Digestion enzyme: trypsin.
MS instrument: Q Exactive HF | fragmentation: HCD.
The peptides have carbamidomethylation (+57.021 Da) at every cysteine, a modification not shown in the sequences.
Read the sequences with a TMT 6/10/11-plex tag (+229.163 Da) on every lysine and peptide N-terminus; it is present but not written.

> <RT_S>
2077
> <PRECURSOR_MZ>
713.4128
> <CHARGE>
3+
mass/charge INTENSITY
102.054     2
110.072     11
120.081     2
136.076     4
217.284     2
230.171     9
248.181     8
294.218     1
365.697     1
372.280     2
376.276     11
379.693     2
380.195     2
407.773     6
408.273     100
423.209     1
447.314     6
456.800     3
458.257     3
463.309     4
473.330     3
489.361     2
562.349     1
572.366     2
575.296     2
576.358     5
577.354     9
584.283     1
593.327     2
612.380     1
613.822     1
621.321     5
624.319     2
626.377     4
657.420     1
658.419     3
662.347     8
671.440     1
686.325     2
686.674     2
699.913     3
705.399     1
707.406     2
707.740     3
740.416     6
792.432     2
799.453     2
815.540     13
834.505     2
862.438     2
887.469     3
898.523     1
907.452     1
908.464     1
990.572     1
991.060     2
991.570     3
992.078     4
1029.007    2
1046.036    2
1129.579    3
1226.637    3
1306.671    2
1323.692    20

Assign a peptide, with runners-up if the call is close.
1. KLDPPGGQFYNSK: near certain

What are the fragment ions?
376.276: y1+; 463.309: y2+; 577.354: y3+; 740.416: y4+; 1129.579: y8+; 1226.637: y9+; 613.822: y9++; 1323.692: y10+; 662.347: y10++; 294.218: b1++; 815.540: b3+; 408.273: b3++; 456.800: b4++; 562.349: b7++; 626.377: b8++; 699.913: b9++; 1306.671: y10-NH3+; 707.406: p-H2O+++; 707.740: p-NH3+++; 584.283: internal PPGGQF; 120.081: imm F; 136.076: imm Y; 230.171: tag ion

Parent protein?
CD2 antigen cytoplasmic tail-binding protein 2 (Cd2bp2, F7FJA7), residues 320 to 332.